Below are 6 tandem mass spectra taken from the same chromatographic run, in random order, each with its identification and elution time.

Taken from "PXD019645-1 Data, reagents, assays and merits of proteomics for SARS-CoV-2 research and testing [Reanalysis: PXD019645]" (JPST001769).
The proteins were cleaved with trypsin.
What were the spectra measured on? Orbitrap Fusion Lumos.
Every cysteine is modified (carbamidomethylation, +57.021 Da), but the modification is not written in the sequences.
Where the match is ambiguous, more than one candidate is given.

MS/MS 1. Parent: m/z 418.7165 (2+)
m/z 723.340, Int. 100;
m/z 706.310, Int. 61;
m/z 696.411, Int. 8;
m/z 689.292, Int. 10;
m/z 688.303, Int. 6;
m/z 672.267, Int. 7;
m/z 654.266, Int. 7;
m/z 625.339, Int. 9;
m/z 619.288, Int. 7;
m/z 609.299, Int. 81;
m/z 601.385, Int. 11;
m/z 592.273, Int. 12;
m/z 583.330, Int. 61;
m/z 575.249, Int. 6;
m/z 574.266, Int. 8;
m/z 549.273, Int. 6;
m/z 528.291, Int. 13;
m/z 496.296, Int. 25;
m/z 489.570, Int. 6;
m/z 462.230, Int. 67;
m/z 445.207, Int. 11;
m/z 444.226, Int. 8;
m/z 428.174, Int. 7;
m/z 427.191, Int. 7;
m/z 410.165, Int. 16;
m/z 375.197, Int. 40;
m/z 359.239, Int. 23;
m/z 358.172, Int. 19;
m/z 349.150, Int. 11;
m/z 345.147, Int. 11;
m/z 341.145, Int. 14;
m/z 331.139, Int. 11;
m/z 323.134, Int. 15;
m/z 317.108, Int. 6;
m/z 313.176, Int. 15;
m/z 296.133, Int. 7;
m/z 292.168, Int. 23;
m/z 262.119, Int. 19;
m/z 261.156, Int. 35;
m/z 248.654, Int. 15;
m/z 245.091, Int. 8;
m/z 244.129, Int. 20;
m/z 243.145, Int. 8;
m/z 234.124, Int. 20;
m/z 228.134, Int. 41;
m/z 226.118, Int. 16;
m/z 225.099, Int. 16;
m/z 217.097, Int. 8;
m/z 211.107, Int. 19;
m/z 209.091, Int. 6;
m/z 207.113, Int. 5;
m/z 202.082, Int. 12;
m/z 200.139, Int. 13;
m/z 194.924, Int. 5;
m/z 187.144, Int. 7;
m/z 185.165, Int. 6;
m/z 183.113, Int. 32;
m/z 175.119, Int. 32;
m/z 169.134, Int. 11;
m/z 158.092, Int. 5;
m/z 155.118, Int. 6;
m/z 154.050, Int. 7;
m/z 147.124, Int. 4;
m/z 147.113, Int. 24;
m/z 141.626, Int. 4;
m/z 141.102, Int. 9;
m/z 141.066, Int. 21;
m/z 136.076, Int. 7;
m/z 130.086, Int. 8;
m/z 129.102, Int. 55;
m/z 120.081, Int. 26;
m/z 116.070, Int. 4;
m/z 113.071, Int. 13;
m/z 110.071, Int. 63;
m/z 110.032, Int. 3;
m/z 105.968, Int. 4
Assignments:
ion	m/z
y1	147.113
y2	261.156
y5	609.299
y6	723.340
b2	228.134
b4	462.230
y1-H2O	129.102
y1-NH3	130.086
y2-H2O	243.145
y2-NH3	244.129
y5-NH3	592.273
y6-NH3	706.310
b2-NH3	211.107
b3-NH3	358.172
b4-H2O	444.226
b4-NH3	445.207
a2	200.139
int. SN	202.082
int. NF-CO	234.124
int. NF	262.119
int. NFS-H2O	331.139
int. NFS	349.150
imm F	120.081
Peptide call: INFSNNK - 99%
RT (min): 4.3

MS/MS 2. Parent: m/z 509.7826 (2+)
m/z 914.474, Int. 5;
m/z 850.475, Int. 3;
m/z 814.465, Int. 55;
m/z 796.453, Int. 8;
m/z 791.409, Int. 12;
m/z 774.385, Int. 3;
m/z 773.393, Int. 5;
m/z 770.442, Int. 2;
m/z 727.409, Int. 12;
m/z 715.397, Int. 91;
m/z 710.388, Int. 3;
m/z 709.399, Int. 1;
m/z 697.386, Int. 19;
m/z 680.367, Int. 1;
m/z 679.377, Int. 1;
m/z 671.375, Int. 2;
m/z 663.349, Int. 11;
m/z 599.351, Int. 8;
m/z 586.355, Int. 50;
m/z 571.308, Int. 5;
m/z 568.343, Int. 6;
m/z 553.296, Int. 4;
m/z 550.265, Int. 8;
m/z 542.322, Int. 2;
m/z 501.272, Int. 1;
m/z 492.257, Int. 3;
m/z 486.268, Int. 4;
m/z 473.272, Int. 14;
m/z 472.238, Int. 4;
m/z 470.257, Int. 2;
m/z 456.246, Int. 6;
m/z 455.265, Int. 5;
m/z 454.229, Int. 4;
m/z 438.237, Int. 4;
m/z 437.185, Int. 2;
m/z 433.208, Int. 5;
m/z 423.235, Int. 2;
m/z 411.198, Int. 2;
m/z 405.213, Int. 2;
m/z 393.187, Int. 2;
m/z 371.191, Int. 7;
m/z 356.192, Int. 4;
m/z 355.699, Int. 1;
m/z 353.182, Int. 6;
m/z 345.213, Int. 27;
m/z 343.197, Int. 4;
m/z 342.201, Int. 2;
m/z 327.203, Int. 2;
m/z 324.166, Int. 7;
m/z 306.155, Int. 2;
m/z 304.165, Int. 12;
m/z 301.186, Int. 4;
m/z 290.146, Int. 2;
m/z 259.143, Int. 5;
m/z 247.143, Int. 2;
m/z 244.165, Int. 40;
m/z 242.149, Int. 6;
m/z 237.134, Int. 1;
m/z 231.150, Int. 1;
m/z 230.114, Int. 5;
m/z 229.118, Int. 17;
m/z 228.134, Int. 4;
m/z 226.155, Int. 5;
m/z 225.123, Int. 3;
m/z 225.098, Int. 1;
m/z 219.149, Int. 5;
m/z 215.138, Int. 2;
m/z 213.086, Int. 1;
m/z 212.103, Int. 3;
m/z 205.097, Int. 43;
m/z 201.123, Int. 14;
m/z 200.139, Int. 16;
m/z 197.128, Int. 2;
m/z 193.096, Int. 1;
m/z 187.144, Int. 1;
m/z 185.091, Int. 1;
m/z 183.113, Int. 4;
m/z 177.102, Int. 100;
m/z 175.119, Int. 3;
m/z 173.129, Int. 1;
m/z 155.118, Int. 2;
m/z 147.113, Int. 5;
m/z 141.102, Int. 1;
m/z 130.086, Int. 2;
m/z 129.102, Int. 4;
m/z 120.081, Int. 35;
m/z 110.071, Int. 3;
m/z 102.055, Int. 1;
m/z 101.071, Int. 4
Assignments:
ion	m/z
y1	147.113
y2	244.165
y3	345.213
y4	473.272
y5	586.355
y6	715.397
y7	814.465
b2	205.097
b3	304.165
b4	433.208
y1-H2O	129.102
y1-NH3	130.086
y2-H2O	226.155
y3-H2O	327.203
y4-H2O	455.265
y4-NH3	456.246
y4-H2O 2+	228.134
y5-H2O	568.343
y6-H2O	697.386
y7-H2O	796.453
a2	177.102
a4	405.213
precursor-NH3 2+	501.272
int. VE-CO	201.123
int. QT-H2O	212.103
int. FV-CO	219.149
int. VE	229.118
int. QT	230.114
int. IQ	242.149
int. FV	247.143
int. VEI	342.201
int. IQT	343.197
int. EIQ-H2O	353.182
int. EIQ	371.191
int. VEIQ	470.257
int. EIQT	472.238
imm Q	101.071
imm E	102.055
imm F	120.081
Peptide call: GFVEIQTPK - 99%
RT (min): 8.7

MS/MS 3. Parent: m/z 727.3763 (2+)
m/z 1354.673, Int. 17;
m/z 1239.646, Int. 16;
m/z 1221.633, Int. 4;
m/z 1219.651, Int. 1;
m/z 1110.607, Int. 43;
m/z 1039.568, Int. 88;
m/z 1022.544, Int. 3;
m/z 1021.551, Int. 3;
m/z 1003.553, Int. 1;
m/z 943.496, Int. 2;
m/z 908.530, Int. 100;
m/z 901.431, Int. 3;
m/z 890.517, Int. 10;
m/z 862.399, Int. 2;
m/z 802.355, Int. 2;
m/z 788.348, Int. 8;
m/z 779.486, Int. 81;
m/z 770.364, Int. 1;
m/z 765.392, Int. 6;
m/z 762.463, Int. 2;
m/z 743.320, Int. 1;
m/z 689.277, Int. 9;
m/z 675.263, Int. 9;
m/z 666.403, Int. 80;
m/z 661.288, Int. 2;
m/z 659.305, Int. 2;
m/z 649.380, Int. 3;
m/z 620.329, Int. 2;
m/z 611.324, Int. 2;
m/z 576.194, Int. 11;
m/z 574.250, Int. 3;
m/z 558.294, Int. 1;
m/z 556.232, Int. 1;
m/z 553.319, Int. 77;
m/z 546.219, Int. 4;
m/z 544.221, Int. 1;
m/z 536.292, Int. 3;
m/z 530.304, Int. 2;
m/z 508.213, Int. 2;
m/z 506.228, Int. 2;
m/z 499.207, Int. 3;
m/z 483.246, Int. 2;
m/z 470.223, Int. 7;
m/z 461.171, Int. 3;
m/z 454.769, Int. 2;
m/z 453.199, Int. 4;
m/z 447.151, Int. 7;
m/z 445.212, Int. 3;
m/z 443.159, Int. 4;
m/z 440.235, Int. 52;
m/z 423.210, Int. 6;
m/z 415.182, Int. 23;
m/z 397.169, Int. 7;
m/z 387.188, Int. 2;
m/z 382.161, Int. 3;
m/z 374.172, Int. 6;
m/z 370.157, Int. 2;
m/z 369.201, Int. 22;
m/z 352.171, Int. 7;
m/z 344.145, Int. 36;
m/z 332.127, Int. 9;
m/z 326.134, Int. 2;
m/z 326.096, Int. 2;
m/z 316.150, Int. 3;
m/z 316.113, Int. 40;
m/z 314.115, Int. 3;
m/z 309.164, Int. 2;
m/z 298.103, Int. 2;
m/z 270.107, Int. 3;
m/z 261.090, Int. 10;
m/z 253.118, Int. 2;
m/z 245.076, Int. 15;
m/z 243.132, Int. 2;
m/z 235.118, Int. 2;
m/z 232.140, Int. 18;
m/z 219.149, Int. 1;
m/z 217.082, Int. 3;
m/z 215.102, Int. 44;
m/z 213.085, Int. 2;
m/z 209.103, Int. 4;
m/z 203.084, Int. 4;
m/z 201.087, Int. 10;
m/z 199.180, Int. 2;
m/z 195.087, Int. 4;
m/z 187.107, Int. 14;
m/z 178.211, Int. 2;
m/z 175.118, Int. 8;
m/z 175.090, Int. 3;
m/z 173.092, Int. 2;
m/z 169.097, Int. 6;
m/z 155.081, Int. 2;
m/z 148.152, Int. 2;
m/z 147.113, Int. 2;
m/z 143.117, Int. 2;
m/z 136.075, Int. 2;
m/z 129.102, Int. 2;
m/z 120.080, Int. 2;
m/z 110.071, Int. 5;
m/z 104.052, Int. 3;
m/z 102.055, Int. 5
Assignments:
ion	m/z
y1	175.118
y2	232.140
y3	369.201
y4	440.235
y5	553.319
y6	666.403
y7	779.486
y8	908.530
y8 2+	454.769
y9	1039.568
y10	1110.607
y11	1239.646
y11 2+	620.329
y12	1354.673
b2	215.102
b3	344.145
b4	415.182
b5	546.219
b6	675.263
b7	788.348
b8	901.431
y3-NH3	352.171
y4-NH3	423.210
y5-NH3	536.292
y6-NH3	649.380
y7-NH3	762.463
y8-H2O	890.517
y9-H2O	1021.551
y9-NH3	1022.544
y11-H2O	1221.633
y11-H2O 2+	611.324
b3-H2O	326.134
b4-H2O	397.169
a2	187.107
a3	316.150
a4	387.188
int. EA-CO	173.092
int. AM-CO	175.090
int. HG	195.087
int. EA	201.087
int. AM	203.084
int. AH	209.103
int. DE-CO	217.082
int. EL	243.132
int. DE	245.076
int. ME	261.090
int. DEA-H2O	298.103
int. EAM-H2O	314.115
int. DEA	316.113
int. EAM	332.127
int. MEL	374.172
int. AMEL	445.212
int. DEAM	447.151
int. EAME	461.171
imm E	102.055
imm M	104.052
imm H	110.071
Peptide call: VDEAMELIIAHGR - 99%
RT (min): 10.6

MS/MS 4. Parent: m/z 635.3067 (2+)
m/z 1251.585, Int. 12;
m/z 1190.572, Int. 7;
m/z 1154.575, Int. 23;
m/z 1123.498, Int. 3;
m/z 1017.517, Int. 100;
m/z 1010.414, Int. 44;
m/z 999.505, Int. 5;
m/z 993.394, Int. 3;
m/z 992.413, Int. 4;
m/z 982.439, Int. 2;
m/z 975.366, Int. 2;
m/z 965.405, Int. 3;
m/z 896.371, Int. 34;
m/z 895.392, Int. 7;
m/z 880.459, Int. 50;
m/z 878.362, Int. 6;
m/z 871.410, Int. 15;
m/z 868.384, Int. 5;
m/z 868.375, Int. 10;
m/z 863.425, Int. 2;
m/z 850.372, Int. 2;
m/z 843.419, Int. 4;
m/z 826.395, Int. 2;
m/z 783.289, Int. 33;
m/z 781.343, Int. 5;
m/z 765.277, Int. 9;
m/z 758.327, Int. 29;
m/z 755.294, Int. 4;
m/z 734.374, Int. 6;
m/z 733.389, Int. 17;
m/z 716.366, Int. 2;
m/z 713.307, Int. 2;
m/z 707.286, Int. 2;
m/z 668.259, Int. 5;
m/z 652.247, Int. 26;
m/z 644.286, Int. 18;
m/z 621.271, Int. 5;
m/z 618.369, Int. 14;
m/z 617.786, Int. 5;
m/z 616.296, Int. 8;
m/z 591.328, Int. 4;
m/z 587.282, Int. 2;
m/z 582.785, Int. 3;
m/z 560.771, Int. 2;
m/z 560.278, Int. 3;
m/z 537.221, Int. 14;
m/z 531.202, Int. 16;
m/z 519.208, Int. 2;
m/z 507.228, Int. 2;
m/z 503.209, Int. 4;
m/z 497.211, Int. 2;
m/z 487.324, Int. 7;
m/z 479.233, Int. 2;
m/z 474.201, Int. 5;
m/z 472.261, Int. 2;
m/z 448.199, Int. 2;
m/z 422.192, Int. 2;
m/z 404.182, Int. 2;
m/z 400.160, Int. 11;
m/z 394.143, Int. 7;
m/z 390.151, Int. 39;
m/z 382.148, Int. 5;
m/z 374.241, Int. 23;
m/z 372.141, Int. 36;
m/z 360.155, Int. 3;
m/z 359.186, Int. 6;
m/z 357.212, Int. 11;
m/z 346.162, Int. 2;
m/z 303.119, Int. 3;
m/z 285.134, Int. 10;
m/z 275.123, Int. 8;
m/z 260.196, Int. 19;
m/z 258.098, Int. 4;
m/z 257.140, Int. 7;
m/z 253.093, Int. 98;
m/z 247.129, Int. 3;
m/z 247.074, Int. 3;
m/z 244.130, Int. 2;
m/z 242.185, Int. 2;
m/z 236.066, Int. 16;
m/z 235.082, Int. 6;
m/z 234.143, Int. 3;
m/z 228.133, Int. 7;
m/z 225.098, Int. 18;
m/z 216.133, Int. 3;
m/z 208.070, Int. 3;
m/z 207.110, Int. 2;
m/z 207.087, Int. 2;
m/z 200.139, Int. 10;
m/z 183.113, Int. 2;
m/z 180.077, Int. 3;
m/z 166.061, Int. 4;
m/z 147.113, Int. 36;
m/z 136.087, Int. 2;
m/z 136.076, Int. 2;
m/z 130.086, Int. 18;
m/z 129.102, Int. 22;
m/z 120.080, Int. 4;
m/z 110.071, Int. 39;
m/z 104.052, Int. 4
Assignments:
ion	m/z
y1	147.113
y2	260.196
y3	374.241
y4	487.324
y5	618.369
y6	733.389
y7	880.459
y8	1017.517
y9	1154.575
b2	253.093
b3	390.151
b4	537.221
b5	652.247
b6	783.289
b7	896.371
b8	1010.414
b9	1123.498
y1-H2O	129.102
y1-NH3	130.086
y2-H2O	242.185
y3-NH3	357.212
y6-NH3	716.366
y7-NH3	863.425
y8-H2O	999.505
b2-H2O	235.082
b3-H2O	372.141
b4-H2O	519.208
b6-H2O	765.277
b7-H2O	878.362
b8-H2O	992.413
b8-NH3	993.394
a2	225.098
a6	755.294
a7	868.375
int. IN-CO	200.139
int. IN	228.133
int. DM	247.074
int. HH-CO	247.129
int. HF-CO	257.140
int. HH	275.123
int. HF	285.134
int. FDM	394.143
int. HFD	400.160
int. HHF	422.192
int. MINI	472.261
int. DMIN	474.201
int. FDMI	507.228
int. HFDM	531.202
imm M	104.052
imm H	110.071
imm F	120.080
Peptide call: DHHFDMINIK - 99%
RT (min): 7.8

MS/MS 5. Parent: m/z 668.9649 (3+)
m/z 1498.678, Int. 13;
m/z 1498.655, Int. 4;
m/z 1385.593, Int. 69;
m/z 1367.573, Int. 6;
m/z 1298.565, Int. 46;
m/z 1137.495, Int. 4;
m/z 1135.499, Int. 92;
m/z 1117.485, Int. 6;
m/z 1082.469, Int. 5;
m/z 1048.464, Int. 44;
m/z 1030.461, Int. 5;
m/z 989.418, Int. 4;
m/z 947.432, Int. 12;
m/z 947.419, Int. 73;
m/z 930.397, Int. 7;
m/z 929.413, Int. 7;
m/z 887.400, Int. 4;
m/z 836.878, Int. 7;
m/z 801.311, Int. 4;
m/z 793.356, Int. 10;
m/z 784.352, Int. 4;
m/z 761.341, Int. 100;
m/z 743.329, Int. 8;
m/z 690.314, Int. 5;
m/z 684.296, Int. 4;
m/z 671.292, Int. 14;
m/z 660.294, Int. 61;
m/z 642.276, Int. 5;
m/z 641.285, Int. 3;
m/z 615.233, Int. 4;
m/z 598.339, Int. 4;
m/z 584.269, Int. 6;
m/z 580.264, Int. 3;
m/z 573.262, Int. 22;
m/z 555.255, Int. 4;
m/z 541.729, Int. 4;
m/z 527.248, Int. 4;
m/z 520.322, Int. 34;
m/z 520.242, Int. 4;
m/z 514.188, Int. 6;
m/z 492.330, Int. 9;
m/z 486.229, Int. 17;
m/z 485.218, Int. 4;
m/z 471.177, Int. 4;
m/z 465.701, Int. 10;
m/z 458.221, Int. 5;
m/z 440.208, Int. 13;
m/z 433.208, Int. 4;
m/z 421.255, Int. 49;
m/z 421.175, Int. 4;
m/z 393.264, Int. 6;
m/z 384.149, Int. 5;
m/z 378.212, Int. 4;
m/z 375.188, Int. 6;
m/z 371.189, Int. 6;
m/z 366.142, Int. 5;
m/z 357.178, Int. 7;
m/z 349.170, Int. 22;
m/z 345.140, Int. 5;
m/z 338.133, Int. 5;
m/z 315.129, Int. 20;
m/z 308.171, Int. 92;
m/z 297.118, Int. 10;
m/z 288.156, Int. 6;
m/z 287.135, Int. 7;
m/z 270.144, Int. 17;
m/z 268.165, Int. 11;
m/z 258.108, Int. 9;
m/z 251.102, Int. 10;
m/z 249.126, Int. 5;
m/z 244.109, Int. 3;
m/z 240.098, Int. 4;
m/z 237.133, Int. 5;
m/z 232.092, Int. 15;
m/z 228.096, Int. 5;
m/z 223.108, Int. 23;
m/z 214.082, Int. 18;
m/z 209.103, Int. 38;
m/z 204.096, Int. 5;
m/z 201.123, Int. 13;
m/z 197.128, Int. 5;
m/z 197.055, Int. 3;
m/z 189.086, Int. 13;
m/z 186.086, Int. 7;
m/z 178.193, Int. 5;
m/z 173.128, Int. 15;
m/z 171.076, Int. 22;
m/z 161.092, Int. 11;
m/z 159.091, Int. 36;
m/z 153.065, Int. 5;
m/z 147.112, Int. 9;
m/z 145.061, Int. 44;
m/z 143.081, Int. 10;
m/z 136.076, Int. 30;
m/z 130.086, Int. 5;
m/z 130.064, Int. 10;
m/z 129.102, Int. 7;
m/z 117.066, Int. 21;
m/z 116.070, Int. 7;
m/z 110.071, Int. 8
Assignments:
ion	m/z
y1	147.112
y3	349.170
y4	486.229
y5	573.262
y5 2+	287.135
y6	660.294
y7	761.341
y8	947.419
y9	1048.464
y10	1135.499
y11	1298.565
y12	1385.593
y13	1498.678
y14 2+	793.356
y15 2+	836.878
y16 2+	887.400
b2	145.061
b3	232.092
y1-H2O	129.102
y1-NH3	130.086
y5-H2O	555.255
y7-H2O	743.329
y8-H2O	929.413
y8-NH3	930.397
y8-NH3 2+	465.701
y9-H2O	1030.461
y10-H2O	1117.485
y12-H2O	1367.573
y12-H2O 2+	684.296
y14-H2O 2+	784.352
b3-H2O	214.082
b4-H2O	315.129
a2	117.066
a3	204.096
int. ST-CO	161.092
int. ST-H2O	171.076
int. SL-CO	173.128
int. ST	189.086
int. SL	201.123
int. SY-CO	223.108
int. SY	251.102
int. SSL-H2O	270.144
int. SSL	288.156
int. SYS	338.133
int. SSLS	375.188
imm H	110.071
imm Y	136.076
imm W	159.091
Peptide call: SGSTSSLSYSTWTSSHSDK - 99%
RT (min): 7.0

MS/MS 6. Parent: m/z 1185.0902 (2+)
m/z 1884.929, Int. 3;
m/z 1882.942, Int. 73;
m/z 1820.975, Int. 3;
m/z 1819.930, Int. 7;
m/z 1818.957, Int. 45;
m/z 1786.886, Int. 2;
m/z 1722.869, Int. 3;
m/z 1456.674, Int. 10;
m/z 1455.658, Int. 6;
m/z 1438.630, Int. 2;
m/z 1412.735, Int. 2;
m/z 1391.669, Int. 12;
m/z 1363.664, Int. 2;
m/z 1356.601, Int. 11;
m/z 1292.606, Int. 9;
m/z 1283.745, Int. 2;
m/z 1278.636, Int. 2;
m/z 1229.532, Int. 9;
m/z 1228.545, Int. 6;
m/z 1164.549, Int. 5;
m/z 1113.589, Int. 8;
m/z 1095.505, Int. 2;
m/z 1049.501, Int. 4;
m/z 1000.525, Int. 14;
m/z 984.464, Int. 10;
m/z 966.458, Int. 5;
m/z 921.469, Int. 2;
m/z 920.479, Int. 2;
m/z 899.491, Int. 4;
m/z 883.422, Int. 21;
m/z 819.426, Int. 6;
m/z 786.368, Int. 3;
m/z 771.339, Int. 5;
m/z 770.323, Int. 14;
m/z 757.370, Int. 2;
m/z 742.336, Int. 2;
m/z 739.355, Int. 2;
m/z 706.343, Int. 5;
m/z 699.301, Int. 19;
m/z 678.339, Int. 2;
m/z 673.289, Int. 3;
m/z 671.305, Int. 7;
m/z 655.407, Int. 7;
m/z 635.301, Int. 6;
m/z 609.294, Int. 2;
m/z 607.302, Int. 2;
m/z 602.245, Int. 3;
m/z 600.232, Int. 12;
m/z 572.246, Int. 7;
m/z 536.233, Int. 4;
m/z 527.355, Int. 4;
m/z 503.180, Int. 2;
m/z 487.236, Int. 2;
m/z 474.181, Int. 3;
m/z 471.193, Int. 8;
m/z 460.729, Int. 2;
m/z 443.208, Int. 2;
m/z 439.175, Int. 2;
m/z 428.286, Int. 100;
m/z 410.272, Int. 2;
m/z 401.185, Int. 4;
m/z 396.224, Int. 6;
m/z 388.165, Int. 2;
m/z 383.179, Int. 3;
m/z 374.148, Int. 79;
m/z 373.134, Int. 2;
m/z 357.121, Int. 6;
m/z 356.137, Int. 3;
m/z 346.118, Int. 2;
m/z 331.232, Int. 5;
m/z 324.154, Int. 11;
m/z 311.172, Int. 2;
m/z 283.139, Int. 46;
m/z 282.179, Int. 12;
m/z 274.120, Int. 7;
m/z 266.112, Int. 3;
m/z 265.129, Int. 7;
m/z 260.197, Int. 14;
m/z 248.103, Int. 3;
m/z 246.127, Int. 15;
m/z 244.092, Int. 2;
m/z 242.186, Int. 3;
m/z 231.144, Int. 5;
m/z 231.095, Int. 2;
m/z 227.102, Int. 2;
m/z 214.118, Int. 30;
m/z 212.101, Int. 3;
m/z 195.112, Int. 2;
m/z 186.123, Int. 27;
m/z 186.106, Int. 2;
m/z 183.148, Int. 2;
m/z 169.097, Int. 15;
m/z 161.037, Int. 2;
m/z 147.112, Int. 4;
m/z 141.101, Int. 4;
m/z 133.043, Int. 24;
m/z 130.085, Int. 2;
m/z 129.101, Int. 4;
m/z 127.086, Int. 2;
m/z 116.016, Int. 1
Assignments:
ion	m/z
y1	147.112
y2	260.197
y3	331.232
y4	428.286
y5	527.355
y6	655.407
y8	899.491
y9	1000.525
y13	1412.735
y17	1882.942
b2	214.118
b3	374.148
b4	487.236
y1-H2O	129.101
y1-NH3	130.085
y2-H2O	242.186
y4-H2O	410.272
b3-H2O	356.137
b3-NH3	357.121
a2	186.123
int. PA-CO	141.101
int. PA	169.097
int. PP	195.112
int. PE	227.102
int. TE	231.095
int. DQ	244.092
int. CL-CO	246.127
int. CL	274.120
int. PAL	282.179
int. PPE	324.154
int. EDQ	373.134
int. QVPA	396.224
int. PPEM(+15.99)	471.193
int. TEDQ	474.181
int. PEM(+15.99)E	503.180
int. PPEM(+15.99)E	600.232
int. PEM(+15.99)EV	602.245
int. PEM(+15.99)EVA	673.289
int. PPEM(+15.99)EV	699.301
imm C(cam)	133.043
Peptide call: NVCLPPEM(+15.99)EVALTEDQVPALK - 99%
RT (min): 13.4